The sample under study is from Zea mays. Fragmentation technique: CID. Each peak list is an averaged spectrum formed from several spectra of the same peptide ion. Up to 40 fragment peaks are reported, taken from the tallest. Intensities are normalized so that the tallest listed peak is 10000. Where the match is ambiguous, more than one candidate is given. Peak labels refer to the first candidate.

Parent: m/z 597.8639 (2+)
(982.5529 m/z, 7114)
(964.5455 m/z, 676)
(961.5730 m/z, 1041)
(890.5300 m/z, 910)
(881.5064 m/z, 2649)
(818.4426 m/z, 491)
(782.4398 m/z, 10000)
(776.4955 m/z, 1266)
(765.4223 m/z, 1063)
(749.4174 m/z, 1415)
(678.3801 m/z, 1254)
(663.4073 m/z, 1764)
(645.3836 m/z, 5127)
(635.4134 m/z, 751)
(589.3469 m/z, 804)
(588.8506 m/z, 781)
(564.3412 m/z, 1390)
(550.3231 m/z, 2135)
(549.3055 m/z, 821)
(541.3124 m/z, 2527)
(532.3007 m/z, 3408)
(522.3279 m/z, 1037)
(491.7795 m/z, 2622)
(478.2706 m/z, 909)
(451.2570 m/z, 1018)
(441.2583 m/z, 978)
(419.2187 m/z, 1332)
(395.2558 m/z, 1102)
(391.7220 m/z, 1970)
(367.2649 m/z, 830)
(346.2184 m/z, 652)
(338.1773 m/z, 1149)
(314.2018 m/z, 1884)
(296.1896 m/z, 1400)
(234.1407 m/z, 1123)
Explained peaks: 234.1407 -> y2 +SK | 419.2187 -> y4 +NA | 532.3007 -> y5 +L | 645.3836 -> y6 +L | 782.4398 -> y7 +H | 391.7220 -> y7(2+) | 881.5064 -> y8 +V | 441.2583 -> y8(2+) | 982.5529 -> y9 +T | 491.7795 -> y9(2+) | 541.3124 -> y10(2+) +V | 314.2018 -> b3 +LVT | 550.3231 -> b5 +VH | 663.4073 -> b6 +L | 776.4955 -> b7 +L | 890.5300 -> b8 +N | 961.5730 -> b9 +A | 765.4223 -> y7-17 | 964.5455 -> y9-18 | 296.1896 -> b3-18 | 395.2558 -> b4-18 | 522.3279 -> a5 | 635.4134 -> a6 | 588.8506 -> prec-18(2+) | 589.3469 -> prec-17(2+) | 338.1773 -> int(TVH) | 451.2570 -> int(TVHL) | 478.2706 -> int(HLLN)
Best hit: LVTVHLLNASK
Assignment confidence: confident, 99%
Chemical formula: C54H95N15O15
Monoisotopic mass: 1193.7132 Da
Backbone bonds with an ion: 9 of 10
Species: Zea mays
Order taken from the database: S10-K11